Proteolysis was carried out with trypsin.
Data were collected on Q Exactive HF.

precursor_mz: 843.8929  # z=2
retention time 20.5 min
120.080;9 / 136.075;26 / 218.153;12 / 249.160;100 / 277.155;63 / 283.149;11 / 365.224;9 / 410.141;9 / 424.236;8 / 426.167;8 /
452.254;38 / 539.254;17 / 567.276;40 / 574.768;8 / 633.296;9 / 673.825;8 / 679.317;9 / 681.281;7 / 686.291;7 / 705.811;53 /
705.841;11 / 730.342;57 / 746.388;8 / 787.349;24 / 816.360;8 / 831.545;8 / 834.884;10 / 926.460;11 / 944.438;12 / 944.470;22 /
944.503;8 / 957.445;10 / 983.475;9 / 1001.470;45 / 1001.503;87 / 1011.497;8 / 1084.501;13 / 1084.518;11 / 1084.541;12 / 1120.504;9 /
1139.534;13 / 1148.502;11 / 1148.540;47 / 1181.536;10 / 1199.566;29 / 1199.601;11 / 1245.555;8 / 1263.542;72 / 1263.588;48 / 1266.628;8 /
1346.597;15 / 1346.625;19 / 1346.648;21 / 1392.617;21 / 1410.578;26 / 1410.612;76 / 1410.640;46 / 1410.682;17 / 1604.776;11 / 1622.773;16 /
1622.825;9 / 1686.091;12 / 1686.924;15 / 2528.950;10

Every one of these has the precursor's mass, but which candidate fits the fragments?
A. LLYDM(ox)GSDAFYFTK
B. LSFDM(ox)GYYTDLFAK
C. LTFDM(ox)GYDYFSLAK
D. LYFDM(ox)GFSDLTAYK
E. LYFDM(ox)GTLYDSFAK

E, i.e. LYFDM(ox)GTLYDSFAK. Matching the b and y ions to the spectrum gives 1 for A, 3 for B, 3 for C, 11 for D and 18 for E.

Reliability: 0.99
Fragment ions: a2 at 249.160; y9 at 1001.503; y12 at 1410.612; y11 at 1263.542; b2 at 277.155; y6 at 730.342; y12^2 at 705.811; y10 at 1148.540; y5 at 567.276; y4 at 452.254; y11-CH4SO at 1199.566; immonium Y at 136.075; y13^2 at 787.349; y8 at 944.470; y12-H2O at 1392.617; y12-CH4SO at 1346.625; b4 at 539.254; y10-CH4SO at 1084.541; y2 at 218.153; y8-H2O at 926.460; b8 at 957.445; precursor-H2O^2 at 834.884; immonium F at 120.080; y3 at 365.224; y9-H2O at 983.475; b9 at 1120.504; int(FDM(ox)) at 410.141; y11-H2O at 1245.555; int(YFD) at 426.167; y10^2 at 574.768; b5 at 686.291